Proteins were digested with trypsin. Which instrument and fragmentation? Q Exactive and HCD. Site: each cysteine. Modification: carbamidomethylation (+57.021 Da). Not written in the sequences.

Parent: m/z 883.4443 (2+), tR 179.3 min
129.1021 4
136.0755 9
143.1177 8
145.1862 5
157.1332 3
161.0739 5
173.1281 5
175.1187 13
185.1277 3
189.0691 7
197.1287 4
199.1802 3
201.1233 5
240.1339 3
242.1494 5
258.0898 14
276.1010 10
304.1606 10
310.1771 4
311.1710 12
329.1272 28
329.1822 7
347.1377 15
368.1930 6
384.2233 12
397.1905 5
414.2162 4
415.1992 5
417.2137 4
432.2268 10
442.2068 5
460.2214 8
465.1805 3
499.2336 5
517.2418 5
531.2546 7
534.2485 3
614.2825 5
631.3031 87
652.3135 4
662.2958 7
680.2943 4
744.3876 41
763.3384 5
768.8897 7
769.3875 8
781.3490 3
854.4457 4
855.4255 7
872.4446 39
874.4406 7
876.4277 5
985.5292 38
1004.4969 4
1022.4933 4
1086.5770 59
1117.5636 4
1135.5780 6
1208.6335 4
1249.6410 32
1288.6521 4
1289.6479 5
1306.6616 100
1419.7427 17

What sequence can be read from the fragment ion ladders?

A precursor at m/z 883.4443 with charge 2+ means a neutral mass of 1764.874 Da.

y series read C-terminus first; origin at water plus a proton (19.018):
y1 175.1187: +156.1009 = R
y2 304.1606: +129.0419 = E
y4 534.2485: +230.0879 = a gap, perhaps E + T
y5 631.3031: +97.0546 = P
y6 744.3876: +113.0845 = L/I
y7 872.4446: +128.0570 = Q
y8 985.5292: +113.0846 = L/I
y9 1086.5770: +101.0478 = T
y10 1249.6410: +163.0640 = Y
y11 1306.6616: +57.0206 = G
y12 1419.7427: +113.0811 = L/I
From the last y ion up to MH+: 346.14 = a gap, left open

b ladder, starting at 1.007 for a proton, read from the N-terminus:
b2 189.0691: +188.0618 = a gap, perhaps G + M, or S + T
b3 276.1010: +87.0319 = S
b4 347.1377: +71.0367 = A
b5 460.2214: +113.0837 = L/I
b6 517.2418: +57.0204 = G
b8 781.3490: +264.1072 = a gap, perhaps T + Y
b10 1022.4933: +241.1443 = a gap, perhaps L/I + Q
b11 1135.5780: +113.0847 = L/I

From these steps alone: (188.0618 Da)SALGYTLQLP(230.0879 Da)ER. Leu and Ile weigh the same, so both are written L.

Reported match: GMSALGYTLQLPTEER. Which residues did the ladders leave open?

Gap 188.0618 -> GM (188.062)
Gap 230.0879 -> TE (230.090)
The whole peptide comes to 1764.872 Da, against 1764.874 measured.

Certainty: 99%
Annotation: y1 at 175.1187, y2 at 304.1606, y4 at 534.2485, y5 at 631.3031, y6 at 744.3876, y7 at 872.4446, y8 at 985.5292, y9 at 1086.5770, y10 at 1249.6410, y11 at 1306.6616, y12 at 1419.7427, b2 at 189.0691, b3 at 276.1010, b4 at 347.1377, b5 at 460.2214, b6 at 517.2418, b8 at 781.3490, b10 at 1022.4933, b11 at 1135.5780, y5-NH3 at 614.2825, y7-NH3 at 855.4255, y11-H2O at 1288.6521, b3-H2O at 258.0898, b4-H2O at 329.1272, b5-H2O at 442.2068, b6-H2O at 499.2336, b7-H2O at 662.2958, b8-H2O at 763.3384, b9-H2O at 876.4277, b11-H2O at 1117.5636, a2 at 161.0739, a5 at 432.2268, parent-H2O^2 at 874.4406, int. AL-CO at 157.1332, int. AL at 185.1277, int. LQ at 242.1494, int. SALG at 329.1822, immonium Y at 136.0755, y11-H2O isotope at 1289.6479